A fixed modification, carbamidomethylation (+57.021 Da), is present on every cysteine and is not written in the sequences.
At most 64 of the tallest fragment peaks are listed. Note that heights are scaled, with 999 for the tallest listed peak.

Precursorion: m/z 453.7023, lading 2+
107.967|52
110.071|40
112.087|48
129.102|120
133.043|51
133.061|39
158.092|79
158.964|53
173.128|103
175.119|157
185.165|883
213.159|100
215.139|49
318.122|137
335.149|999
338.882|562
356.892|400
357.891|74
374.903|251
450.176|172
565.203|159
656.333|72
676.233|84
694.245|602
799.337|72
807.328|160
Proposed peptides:
  VIEDDCR: high
Calculated monoisotopic mass: 905.3913 Da | Precursor error: -1.4 ppm | Explained intensity: 66% | Bond coverage: 6 of 6 | Protein's organism: Rattus norvegicus
What each peak is:
175.119  y_1
335.149  y_2
450.176  y_3
565.203  y_4
694.245  y_5
807.328  y_6
213.159  b_2
158.092  y_1-NH3
318.122  y_2-NH3
676.233  y_5-H2O
185.165  a_2
112.087  imm. R-NH3
133.043  imm. C(cam)

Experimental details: The sample analysed here came from Rattus norvegicus. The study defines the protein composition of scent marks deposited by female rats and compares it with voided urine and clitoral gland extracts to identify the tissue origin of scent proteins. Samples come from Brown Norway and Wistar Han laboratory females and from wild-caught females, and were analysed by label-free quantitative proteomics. Proteins were cut into peptides with trypsin.